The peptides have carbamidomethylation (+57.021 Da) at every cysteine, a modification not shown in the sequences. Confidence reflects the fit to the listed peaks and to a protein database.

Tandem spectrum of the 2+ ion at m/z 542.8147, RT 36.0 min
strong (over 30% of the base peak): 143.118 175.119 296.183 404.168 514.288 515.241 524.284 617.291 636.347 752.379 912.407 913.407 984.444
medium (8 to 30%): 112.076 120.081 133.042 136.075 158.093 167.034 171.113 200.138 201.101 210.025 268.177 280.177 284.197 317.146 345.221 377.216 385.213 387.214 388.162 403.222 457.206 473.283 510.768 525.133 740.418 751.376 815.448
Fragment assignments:
| m/z | ion |
|---|---|
| 158.093 | y1-NH3 |
| 175.119 | y1 |
| 345.221 | y3 |
| 385.213 | b3 |
| 740.418 | b7 |
| 815.448 | y8 |
Proposed peptide: LRDAVNAVAR [90%]
Formula: C45H81N17O14; Mass error: -0.0 ppm; Intensity explained: 11%; Cleavages seen: 4 of 9; Source protein: Peptide synthetase MbtE (Peptide synthase) (mbtE, I6Y0L1); Residues: 31-40; Taxon: Mycobacterium tuberculosis; Residues whose order the peaks leave open: L1-R2, A4-A7, V8-A9

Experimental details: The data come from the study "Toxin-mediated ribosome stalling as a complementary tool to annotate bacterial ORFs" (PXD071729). Source species: Mycobacterium tuberculosis H37Rv. The enzyme used for digestion was trypsin. The instrument used was Orbitrap Eclipse.